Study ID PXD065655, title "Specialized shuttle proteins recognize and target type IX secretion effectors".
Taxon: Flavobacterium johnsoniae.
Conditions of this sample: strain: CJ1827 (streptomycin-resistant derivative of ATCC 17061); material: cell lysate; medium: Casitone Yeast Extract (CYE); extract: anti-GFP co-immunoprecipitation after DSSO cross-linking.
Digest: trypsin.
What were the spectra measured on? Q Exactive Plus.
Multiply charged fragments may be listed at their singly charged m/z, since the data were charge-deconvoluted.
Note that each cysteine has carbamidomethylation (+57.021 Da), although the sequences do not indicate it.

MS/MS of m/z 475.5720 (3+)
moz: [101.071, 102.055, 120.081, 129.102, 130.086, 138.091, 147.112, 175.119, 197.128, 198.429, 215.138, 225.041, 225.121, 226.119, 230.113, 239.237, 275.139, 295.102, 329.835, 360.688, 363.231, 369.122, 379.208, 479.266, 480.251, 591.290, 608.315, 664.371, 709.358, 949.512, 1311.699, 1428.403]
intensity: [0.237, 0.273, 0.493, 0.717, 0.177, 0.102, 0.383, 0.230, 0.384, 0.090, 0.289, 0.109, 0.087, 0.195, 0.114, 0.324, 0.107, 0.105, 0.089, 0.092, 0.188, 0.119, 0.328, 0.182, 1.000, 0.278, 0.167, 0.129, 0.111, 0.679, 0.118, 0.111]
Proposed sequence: EIDKTETQTGFR
Certainty: 90%
Modified residues: none
Elemental formula: C60H97N17O23
Calculated mass: 1423.6943 Da
Error: -0.1 ppm
Intensity explained: 45%
Backbone bonds with an ion: 5 of 11
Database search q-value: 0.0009
Protein's organism: Flavobacterium johnsoniae
Order not fixed by the main ion series: E1-E6, G10-F11
Peak assignments: 101.07: Q immonium | 102.06: a1 | 120.08: F immonium | 175.12: y1 | 215.14: a2 | 225.12: b2-18 | 230.11: int(TQ) | 379.21: y3 | 480.25: y4 | 591.29: y5-17 | 608.32: y5 | 709.36: y6